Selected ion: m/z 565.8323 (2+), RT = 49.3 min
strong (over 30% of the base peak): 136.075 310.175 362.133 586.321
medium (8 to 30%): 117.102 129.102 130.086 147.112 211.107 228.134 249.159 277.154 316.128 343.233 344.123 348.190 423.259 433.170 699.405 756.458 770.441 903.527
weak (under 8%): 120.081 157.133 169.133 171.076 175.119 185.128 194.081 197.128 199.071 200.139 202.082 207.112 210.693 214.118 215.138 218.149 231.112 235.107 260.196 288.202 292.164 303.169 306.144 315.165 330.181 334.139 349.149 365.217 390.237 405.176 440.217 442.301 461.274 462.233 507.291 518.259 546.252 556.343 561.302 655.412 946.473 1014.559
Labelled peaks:
  147.112 y1 +K
  343.233 y3 +PV
  442.301 y4 +V
  556.343 y5 +N
  655.412 y6 +V
  756.458 y7 +T
  903.527 y8 +F
  228.134 b2 +VQ
  129.102 y1-H2O
  130.086 y1-NH3
  1014.559 y9-NH3
  507.291 y9-H2O^2+
  211.107 b2-NH3
  200.139 a2
  315.165 TVN internal
  330.181 FTV-H2O internal
  348.190 FTV internal
  462.233 FTVN internal
  120.081 imm(F)
Candidate: VQFTVNVPVK - 0.99
Formula: C53H87N13O14 | Explained intensity: 25% | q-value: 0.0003 | Source protein: Uncharacterized protein LOC116303657 (LOC116303657, A0A6P8IQB0) | Position in protein: 209-218

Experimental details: This sample is of Actinia fragacea origin. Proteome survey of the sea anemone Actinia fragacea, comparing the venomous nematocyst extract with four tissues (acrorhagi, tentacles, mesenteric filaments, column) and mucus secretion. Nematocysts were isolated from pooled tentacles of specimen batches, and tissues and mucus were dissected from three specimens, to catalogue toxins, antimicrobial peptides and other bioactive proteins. Conditions of this sample: material: nematocysts; extract: SDT buffer protein extract, trypsin digest. Proteins were cut into peptides with trypsin. The peptides were measured on Q Exactive HF.